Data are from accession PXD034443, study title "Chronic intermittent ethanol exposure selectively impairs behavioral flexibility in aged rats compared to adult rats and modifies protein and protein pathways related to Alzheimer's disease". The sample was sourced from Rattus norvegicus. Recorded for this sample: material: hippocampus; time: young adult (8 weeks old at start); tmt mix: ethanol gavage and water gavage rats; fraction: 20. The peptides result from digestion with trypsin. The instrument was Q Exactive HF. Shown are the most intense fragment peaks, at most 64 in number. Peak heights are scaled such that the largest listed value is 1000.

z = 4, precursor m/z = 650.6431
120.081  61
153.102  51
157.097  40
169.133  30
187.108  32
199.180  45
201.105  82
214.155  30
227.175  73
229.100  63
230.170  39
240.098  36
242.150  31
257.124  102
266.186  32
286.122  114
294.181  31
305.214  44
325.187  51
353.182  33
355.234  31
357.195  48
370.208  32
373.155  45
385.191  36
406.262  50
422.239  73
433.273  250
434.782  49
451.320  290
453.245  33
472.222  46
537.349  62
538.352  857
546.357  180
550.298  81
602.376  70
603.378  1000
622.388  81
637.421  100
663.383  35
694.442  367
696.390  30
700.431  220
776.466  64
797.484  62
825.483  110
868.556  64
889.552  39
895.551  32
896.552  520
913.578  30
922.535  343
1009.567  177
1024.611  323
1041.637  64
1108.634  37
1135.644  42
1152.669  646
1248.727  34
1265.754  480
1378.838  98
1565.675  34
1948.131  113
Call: [TMTpro]-QLGPPVQQIILVSPMGVSK[TMTpro]
Confidence: 99%
Modifications: a TMTpro tag on the N-terminus and a TMTpro tag on K19 | Molecular formula: C106[13C]14H205N25[15N]4O31S | Calculated mass: 2598.5428 Da | Error: +0.2 ppm | Share of listed intensity explained: 88% | Cleavages seen: 18 of 18 | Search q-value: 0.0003 | Protein: General vesicular transport factor p115 (Uso1, P41542) | Location: 152-170 | Taxon: Rattus norvegicus
Fragment annotation:
120.081  61 = none
153.102  51 = none
157.097  40 = int(GV)
169.133  30 = none
187.108  32 = int(VS)
199.180  45 = int(II-CO)
201.105  82 = int(PM-CO)
214.155  30 = int(QI-CO)
227.175  73 = int(II)
229.100  63 = int(PM)
230.170  39 = none
240.098  36 = none
242.150  31 = int(QI)
257.124  102 = int(QQ)
266.186  32 = none
286.122  114 = int(PMG)
294.181  31 = int(PPV)
305.214  44 = cleaved tag
325.187  51 = int(PVQ)
353.182  33 = none
355.234  31 = int(QII)
357.195  48 = none
370.208  32 = int(QQI)
373.155  45 = int(SPMG)
385.191  36 = int(PMGV)
406.262  50 = none
422.239  73 = int(PPVQ)
433.273  250 = b1
434.782  49 = none
451.320  290 = y1
453.245  33 = int(PVQQ)
472.222  46 = int(PMGVS)
537.349  62 = none
538.352  857 = y2
546.357  180 = b2
550.298  81 = int(PPVQQ)
602.376  70 = none
603.378  1000 = b3
622.388  81 = none
637.421  100 = y3
663.383  35 = int(PPVQQI)
694.442  367 = y4
696.390  30 = none
700.431  220 = b4
776.466  64 = none
797.484  62 = b5
825.483  110 = y5
868.556  64 = a6
889.552  39 = none
895.551  32 = none
896.552  520 = b6
913.578  30 = none
922.535  343 = y6
1009.567  177 = y7
1024.611  323 = b7
1041.637  64 = none
1108.634  37 = y8
1135.644  42 = b8-NH3
1152.669  646 = b8
1248.727  34 = b9-NH3
1265.754  480 = b9
1378.838  98 = b10
1565.675  34 = none
1948.131  113 = none